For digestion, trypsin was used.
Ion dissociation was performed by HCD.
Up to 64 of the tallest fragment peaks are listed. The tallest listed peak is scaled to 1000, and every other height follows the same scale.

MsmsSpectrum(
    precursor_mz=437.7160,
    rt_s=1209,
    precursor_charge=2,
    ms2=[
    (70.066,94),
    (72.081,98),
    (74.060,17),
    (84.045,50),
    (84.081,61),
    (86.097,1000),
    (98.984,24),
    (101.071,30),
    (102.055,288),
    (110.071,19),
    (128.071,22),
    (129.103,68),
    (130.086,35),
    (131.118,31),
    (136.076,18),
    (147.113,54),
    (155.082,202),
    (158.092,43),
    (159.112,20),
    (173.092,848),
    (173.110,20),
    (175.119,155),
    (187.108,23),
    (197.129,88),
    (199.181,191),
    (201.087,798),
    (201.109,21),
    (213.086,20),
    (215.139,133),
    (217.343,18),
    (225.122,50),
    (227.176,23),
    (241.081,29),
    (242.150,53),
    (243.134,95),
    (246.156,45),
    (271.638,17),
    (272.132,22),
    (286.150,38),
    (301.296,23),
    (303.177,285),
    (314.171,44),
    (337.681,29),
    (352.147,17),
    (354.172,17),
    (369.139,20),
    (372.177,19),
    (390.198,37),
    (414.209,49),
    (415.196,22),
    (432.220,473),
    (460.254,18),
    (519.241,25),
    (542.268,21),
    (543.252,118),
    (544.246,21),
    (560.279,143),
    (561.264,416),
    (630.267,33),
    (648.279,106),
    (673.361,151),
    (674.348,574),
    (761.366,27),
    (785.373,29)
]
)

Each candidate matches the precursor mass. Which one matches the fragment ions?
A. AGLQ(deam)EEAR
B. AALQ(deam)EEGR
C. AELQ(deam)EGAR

Pick C, AELQ(deam)EGAR.

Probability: 0.99
Identified fragments: {"84.045": "immonium E-H2O", "86.097": "immonium L/I", "102.055": "immonium E", "158.092": "y1-NH3", "173.092": "a2", "175.119": "y1", "201.087": "b2", "215.139": "int. EL-CO", "225.122": "int. EL-H2O", "243.134": "int. EL", "246.156": "y2", "272.132": "y5-H2O++", "286.150": "y3-NH3", "303.177": "y3", "314.171": "b3", "337.681": "y6++", "372.177": "int. ELQ(deam)", "414.209": "y4-H2O", "415.196": "y4-NH3", "432.220": "y4", "543.252": "y5-H2O", "561.264": "y5", "674.348": "y6", "785.373": "y7-H2O"}